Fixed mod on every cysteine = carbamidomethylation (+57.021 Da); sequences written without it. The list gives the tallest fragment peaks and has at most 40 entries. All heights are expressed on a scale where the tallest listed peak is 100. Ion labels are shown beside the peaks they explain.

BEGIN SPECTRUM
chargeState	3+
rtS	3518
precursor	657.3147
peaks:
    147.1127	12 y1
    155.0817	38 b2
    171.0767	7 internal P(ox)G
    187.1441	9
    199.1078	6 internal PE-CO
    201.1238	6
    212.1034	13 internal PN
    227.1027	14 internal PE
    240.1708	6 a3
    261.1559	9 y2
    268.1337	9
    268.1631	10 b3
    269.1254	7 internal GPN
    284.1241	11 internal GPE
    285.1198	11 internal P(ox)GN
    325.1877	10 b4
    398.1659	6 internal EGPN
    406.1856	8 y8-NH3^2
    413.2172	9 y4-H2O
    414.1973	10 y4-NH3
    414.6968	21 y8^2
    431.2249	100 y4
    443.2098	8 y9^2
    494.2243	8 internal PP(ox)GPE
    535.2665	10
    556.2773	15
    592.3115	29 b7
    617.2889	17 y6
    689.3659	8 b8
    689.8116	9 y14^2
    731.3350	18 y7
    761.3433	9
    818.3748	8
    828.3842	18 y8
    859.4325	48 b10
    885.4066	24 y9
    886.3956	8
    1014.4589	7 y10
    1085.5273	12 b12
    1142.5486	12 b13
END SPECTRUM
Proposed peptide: GPLGPP(ox)GPP(ox)GPEGPNGEP(ox)GNK
Assignment confidence: 65%
Other possibilities: another sequence or form [35%]
Observed mass: 1968.922 Da

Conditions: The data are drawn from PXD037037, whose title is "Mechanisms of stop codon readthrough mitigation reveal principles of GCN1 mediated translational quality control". Organisms in this study: Caenorhabditis elegans and Homo sapiens. Proteins were subjected to digestion with trypsin. MS/MS on Q Exactive HF, fragmentation by HCD.